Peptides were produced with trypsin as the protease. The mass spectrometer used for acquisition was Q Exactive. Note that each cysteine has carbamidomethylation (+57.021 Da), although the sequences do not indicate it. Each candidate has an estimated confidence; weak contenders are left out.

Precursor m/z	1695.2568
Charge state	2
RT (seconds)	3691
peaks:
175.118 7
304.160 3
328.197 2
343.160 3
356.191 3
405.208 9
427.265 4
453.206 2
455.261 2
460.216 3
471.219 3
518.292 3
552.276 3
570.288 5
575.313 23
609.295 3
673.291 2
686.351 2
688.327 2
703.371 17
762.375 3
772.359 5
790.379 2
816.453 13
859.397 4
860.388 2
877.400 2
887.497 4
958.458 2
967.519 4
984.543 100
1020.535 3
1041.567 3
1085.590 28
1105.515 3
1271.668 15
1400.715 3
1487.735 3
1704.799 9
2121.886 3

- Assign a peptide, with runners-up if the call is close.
  VGAGGLDGYSVEYCQEGCSEWTPALQGLTER [0.99]

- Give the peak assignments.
  175.118 (y1), 304.160 (y2), 343.160 (int(GGLD)), 405.208 (y3), 427.265 (a6), 455.261 (b6), 518.292 (y4), 552.276 (b7-H2O), 570.288 (b7), 575.313 (y5), 609.295 (b8-H2O), 686.351 (y6-NH3), 703.371 (y6), 762.375 (a9), 772.359 (b9-H2O), 790.379 (b9), 816.453 (y7), 859.397 (b10-H2O), 877.400 (b10), 887.497 (y8), 958.458 (b11-H2O), 967.519 (y9-NH3), 984.543 (y9), 1085.590 (y10), 1105.515 (b12), 1271.668 (y11), 1400.715 (y12), 1487.735 (y13), 1704.799 (y15)